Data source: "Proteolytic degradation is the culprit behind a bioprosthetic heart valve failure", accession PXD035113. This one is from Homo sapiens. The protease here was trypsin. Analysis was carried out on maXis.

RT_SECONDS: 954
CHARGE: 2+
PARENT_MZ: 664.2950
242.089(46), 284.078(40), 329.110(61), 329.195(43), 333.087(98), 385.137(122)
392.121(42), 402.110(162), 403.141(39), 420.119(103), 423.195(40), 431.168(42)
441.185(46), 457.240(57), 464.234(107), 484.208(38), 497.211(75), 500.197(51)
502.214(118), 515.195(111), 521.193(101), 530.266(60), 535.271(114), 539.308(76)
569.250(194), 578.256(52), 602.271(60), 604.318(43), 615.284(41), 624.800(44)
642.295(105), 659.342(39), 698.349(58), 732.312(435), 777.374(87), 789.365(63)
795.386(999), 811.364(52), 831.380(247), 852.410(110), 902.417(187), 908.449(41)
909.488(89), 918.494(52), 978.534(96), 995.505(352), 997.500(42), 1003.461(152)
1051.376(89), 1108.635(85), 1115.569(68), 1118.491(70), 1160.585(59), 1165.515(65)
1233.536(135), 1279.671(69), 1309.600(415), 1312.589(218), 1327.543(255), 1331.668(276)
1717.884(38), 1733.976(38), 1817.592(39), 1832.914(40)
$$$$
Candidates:
1. (cam)-DC(cam)SLPYATESK (50%)
2. D(cam)C(cam)SLPYATESK (40%)
Observed mass: 1326.575 Da
Matched peaks (top candidate):
y4	464.234
y5	535.271
y6	698.349
y7	795.386
y9	995.505
b2	333.087
b3	420.119
y7-18	777.374
b3-18	402.110
b4-18	515.195
a3	392.121